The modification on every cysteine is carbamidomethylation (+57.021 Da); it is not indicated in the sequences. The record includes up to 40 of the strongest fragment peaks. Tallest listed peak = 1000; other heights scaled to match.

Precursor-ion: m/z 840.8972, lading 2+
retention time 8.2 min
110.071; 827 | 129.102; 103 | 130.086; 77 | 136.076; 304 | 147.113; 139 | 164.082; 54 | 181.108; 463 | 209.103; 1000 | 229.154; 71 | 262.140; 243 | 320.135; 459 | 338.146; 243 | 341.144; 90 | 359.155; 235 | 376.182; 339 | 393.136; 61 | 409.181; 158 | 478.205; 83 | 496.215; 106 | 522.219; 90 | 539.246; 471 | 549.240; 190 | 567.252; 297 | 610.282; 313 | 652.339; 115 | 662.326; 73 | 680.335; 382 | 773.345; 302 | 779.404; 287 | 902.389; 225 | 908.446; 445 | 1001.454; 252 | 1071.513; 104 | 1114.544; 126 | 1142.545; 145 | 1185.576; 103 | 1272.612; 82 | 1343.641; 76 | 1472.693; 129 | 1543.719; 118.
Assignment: HAEASAIVEYAYNDK
Chance of being right: 99%
Other candidates: none
Modifications: none
Chemical formula: C74H109N19O26
Monoisotopic mass: 1679.7791 Da
Share of listed intensity explained: 97%
Bonds covered: 14 of 14
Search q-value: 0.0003
Order not shown by the fragments: none
Peak annotations:
147.113 y(1)
262.140 y(2)
376.182 y(3)
539.246 y(4)
610.282 y(5)
773.345 y(6)
902.389 y(7)
1001.454 y(8)
1114.544 y(9)
1185.576 y(10)
1272.612 y(11)
1343.641 y(12)
1472.693 y(13)
1543.719 y(14)
209.103 b(2)
338.146 b(3)
409.181 b(4)
496.215 b(5)
567.252 b(6)
680.335 b(7)
779.404 b(8)
908.446 b(9)
1071.513 b(10)
1142.545 b(11)
129.102 y(1)-H2O
130.086 y(1)-NH3
359.155 y(3)-NH3
522.219 y(4)-NH3
320.135 b(3)-H2O
478.205 b(5)-H2O
549.240 b(6)-H2O
662.326 b(7)-H2O
181.108 a(2)
652.339 a(7)
110.071 H immonium
136.076 Y immonium

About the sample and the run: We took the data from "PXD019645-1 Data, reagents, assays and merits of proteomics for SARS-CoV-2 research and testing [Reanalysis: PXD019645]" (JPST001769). The peptides result from digestion with trypsin. The data come from Orbitrap Fusion Lumos.